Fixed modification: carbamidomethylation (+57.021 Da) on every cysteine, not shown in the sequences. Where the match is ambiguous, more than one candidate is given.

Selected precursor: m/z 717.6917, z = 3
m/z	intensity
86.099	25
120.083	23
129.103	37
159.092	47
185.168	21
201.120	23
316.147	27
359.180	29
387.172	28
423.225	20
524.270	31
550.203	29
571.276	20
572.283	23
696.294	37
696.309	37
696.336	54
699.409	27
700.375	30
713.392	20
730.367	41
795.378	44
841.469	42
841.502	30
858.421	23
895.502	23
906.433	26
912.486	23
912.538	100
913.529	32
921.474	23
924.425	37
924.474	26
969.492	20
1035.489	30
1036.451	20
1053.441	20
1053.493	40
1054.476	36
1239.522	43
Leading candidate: VLKPNFAAAWEEVGDTFEK
Certainty: 99%
Chemical formula: C100H147N23O30; Theoretical neutral mass: 2150.0684 Da; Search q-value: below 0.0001; Protein: Coatomer subunit gamma-2 (COPG2, Q9UBF2); Neutral mass: 2150.053 Da; Order taken from the database: V1-F6, G14-D15, F17-K19
Ions assigned:
| m/z | ion |
|---|---|
| 86.099 | immonium L/I |
| 120.083 | immonium F |
| 129.103 | y1-18 |
| 159.092 | immonium W |
| 185.168 | a2 |
| 423.225 | y3 |
| 524.270 | y4 |
| 572.283 | int PNFAAA |
| 696.309 | y6 |
| 699.409 | b6 |
| 795.378 | y7 |
| 841.502 | b8 |
| 895.502 | b9-17 |
| 906.433 | y8-18 |
| 912.538 | b9 |
| 924.425 | y8 |
| 1036.451 | y9-17 |
| 1053.493 | y9 |

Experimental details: In terms of species, the sample is from Homo sapiens. One-shot shotgun proteome profiling of a human induced pluripotent stem cell line without prefractionation, using a long monolithic silica C18 capillary column and a long gradient. Measurements were made in triplicate to build a customised protein database. Sample conditions: strain: 201B7 induced pluripotent stem cell line (passage 32); material: cell lysate tryptic digest. Peptides were produced with trypsin as the protease. The instrument in this experiment was TripleTOF 5600.